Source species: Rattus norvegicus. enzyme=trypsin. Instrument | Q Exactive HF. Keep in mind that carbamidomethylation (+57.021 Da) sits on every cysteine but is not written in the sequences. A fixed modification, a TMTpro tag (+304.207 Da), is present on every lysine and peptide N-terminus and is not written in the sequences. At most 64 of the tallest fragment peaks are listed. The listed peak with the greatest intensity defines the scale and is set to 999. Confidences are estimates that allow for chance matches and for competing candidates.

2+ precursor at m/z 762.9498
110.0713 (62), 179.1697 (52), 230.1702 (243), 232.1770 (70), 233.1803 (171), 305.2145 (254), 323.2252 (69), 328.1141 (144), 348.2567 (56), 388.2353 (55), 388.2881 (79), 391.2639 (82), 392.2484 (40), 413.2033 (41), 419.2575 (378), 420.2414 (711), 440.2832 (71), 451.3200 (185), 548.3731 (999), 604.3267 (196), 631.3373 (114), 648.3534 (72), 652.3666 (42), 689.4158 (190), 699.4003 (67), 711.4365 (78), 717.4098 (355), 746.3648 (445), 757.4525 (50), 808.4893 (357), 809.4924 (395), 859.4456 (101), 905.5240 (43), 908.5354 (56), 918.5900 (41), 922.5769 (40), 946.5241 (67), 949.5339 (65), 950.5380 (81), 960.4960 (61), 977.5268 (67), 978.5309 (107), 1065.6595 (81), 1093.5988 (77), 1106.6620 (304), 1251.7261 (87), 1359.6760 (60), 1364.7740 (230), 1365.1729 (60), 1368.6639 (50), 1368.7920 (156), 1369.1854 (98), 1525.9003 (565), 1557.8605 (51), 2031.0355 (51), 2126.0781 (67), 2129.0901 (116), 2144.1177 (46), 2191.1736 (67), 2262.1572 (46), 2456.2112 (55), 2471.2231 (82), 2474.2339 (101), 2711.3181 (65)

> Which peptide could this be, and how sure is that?
1) DPSLPYPK, 0.99

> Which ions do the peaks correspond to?
305.2145	cleaved tag
392.2484	a1
420.2414	b1
451.3200	y1
548.3731	y2
604.3267	b3
689.4158	a4
699.4003	b4-H2O
711.4365	y3
717.4098	b4
808.4893	y4
949.5339	a6
977.5268	b6

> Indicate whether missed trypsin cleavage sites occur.
None.

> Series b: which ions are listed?
b1, b3, b4 and b6.